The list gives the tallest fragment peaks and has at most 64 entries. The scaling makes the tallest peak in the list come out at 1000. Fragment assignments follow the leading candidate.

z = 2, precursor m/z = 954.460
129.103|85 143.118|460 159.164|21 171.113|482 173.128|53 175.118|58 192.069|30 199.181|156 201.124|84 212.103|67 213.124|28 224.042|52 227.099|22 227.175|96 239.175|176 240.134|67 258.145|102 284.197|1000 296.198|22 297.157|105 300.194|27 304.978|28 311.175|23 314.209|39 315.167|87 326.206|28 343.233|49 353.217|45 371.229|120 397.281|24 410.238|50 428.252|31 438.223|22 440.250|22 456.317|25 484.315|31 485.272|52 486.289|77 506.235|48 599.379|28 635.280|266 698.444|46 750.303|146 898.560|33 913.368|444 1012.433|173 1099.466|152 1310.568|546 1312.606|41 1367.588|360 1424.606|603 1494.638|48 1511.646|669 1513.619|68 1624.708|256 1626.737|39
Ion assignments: a2 (143.118), b2 (171.113), internal LS-CO (173.128), y1 (175.118), internal II-CO (199.181), internal LS (201.124), internal PN (212.103), internal II (227.175), internal LSG-H2O (240.134), internal LSG (258.145), b3 (284.197), internal ILS-H2O (296.198), internal ILS (314.209), internal LSGG (315.167), internal ILSG (371.229), b4 (397.281), a5 (456.317), b5 (484.315), y4 (506.235), y5 (635.280), y6 (750.303), y7 (913.368), y8 (1012.433), y9 (1099.466), y11 (1310.568), y12 (1367.588), y13 (1424.606), y14 (1511.646), y15 (1624.708)
What it could be:
1) GIILSGGPNSVYDEN[-17.0265]SFR | likely, 70%

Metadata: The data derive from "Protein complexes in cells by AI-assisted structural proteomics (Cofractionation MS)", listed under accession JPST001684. The sample is from Bacillus subtilis subsp. subtilis str. 168. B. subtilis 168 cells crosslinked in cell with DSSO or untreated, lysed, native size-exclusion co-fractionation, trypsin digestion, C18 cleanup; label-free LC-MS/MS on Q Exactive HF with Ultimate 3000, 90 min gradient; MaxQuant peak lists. Sample conditions: strain: 168. Digestion was done with trypsin.